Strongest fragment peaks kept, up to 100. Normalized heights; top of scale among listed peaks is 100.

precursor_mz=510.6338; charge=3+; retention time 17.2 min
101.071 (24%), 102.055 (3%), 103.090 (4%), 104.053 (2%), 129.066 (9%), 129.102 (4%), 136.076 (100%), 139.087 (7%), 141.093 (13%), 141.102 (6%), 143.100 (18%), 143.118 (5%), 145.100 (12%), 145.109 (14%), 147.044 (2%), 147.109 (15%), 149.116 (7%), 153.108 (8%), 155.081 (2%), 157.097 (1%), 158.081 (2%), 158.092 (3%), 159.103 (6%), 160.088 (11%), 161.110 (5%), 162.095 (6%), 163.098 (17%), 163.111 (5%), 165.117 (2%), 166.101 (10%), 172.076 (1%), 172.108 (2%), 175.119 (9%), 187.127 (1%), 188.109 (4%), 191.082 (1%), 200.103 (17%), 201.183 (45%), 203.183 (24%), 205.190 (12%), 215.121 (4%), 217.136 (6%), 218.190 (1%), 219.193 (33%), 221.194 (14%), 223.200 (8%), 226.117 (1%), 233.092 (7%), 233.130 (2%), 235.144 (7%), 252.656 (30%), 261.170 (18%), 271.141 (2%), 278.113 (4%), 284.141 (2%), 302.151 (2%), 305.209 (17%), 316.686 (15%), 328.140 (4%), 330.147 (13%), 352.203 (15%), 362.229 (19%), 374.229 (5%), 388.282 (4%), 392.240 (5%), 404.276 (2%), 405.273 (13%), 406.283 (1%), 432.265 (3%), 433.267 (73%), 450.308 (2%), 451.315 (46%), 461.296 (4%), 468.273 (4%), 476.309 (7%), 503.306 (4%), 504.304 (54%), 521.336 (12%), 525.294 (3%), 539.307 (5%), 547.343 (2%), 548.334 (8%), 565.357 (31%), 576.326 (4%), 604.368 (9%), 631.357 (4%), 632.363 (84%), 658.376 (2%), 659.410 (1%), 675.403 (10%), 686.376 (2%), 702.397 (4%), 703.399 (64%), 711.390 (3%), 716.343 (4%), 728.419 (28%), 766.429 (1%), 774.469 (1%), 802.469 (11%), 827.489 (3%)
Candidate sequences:
- [+304.2054]-GAAQAVYNK[+304.2054]	0.99
Molecular formula: C54[13C]14H112N18[15N]2O19
Matched intensity: 54%
Cleavages seen: 8 of 8
Species: Microcystis aeruginosa
Measured neutral mass: 1528.880 Da
Cleavage: one end was not made by the enzyme
Order not fixed by the main ion series: none
Peak labels:
- 101.071: imm. Q
- 136.076: imm. Y
- 172.108: internal AQ-CO
- 200.103: internal AQ
- 271.141: internal AAQ
- 278.113: internal YN
- 305.209: tag ion
- 362.229: b1
- 405.273: a2
- 433.267: b2
- 451.315: y1
- 476.309: a3
- 504.304: b3
- 547.343: y2-H2O
- 548.334: y2-NH3
- 565.357: y2
- 604.368: a4
- 632.363: b4
- 675.403: a5
- 686.376: b5-NH3
- 703.399: b5
- 711.390: y3-NH3
- 728.419: y3
- 774.469: a6
- 802.469: b6
- 827.489: y4

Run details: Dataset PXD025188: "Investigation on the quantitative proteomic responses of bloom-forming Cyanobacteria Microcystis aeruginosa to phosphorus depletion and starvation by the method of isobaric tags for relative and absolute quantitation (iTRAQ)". Taxonomy: Microcystis aeruginosa. The sample: strain: FACHB-905; material: cells; medium: BG-11 with varied phosphorus; time: 7 days; mixed conditions: phosphorus 5.4 mg/L (2 replicates), 0.054 mg/L (3 replicates), 0 mg/L (3 replicates); fraction: SCX fraction 8. Digestion was done with trypsin. Fragmentation was carried out by HCD, with Q Exactive HF as the instrument.